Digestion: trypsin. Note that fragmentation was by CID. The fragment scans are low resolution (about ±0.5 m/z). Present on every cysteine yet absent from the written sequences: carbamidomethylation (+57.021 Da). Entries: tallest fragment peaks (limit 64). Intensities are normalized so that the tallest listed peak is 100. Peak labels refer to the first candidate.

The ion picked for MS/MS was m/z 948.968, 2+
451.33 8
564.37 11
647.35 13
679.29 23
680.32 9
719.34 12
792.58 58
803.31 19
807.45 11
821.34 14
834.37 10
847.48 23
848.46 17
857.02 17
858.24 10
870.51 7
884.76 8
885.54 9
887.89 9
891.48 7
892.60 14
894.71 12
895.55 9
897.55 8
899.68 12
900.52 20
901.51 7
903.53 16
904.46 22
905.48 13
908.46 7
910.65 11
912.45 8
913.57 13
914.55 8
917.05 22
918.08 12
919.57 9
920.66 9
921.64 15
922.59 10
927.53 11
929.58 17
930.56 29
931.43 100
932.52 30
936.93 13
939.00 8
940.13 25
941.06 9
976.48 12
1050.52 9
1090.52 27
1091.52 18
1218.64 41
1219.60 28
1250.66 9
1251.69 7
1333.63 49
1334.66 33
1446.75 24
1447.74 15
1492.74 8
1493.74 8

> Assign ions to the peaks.
b4	451.33
b5	564.37
y5	647.35
b6	679.29
b6 iso1	680.32
y13^2+	792.58
b7	807.45
y7	847.48
y14^2+	857.02
y15^2+	892.60
b8-H2O	903.53
b8-NH3	904.46
b8-NH3 iso1	905.48
b8	921.64
b8 iso1	922.59
parent-H2O^2+	940.13
y8	976.48
b9	1050.52
y9	1090.52
y9 iso1	1091.52
y10	1218.64
y10 iso1	1219.60
b11	1250.66
b11 iso1	1251.69
y11	1333.63
y11 iso1	1334.66
y12	1446.75
y12 iso1	1447.74
b13	1492.74
b13 iso1	1493.74

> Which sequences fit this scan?
LAEHLDKNEAELETER (confidence 99%)

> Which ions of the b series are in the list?
b4, b5, b6, b7, b8, b9, b11 and b13.

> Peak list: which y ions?
y5, y7, y8, y9, y10, y11, y12, y13, y14 and y15.